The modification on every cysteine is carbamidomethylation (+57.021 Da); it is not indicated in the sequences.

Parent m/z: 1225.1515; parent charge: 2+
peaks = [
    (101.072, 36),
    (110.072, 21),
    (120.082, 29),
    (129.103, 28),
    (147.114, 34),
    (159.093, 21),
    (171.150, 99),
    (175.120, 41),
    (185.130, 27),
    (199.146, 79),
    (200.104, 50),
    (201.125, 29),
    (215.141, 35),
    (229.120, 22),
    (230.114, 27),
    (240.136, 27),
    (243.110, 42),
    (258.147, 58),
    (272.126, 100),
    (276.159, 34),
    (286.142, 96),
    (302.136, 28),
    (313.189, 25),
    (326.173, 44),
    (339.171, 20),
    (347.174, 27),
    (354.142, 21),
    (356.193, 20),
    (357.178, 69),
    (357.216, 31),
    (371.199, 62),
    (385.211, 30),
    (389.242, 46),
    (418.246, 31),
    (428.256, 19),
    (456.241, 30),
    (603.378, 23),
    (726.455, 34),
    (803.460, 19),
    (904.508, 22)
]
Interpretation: VVGDLAQFMTQNQLTAETLLEK
Confidence in the match: strong
Theoretical neutral mass: 2448.2570 Da; Mass error: +12.8 ppm; Protein match: Pyruvate carboxylase (CSKR_100146, A0A8T1LZE6); Organism: Clonorchis sinensis; Precursor neutral mass: 2448.288 Da; Order not shown by the fragments: G3-D4, L5-L14, A16-E17, T18-L19
Peak labels: 272.126 = internal VGD, 171.150 = a2, 286.142 = internal GDL, 199.146 = b2, 357.178 = internal GDLA, 371.199 = b4, 258.147 = y2-H2O, 389.242 = y3, 101.072 = immonium Q, 276.159 = y2, 147.114 = y1, 385.211 = internal VGDL, 120.082 = immonium F, 302.136 = internal TAE, 129.103 = y1-H2O, 347.174 = internal AQF, 313.189 = internal LAQ, 603.378 = y5, 904.508 = y8, 803.460 = y7

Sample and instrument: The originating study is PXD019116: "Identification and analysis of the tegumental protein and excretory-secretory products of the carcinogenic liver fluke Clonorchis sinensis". Organisms in this study: Rattus norvegicus and Clonorchis sinensis. Conditions of this sample: time: adult stage. Enzyme used for proteolysis: trypsin. Source instrument: LTQ Orbitrap Elite.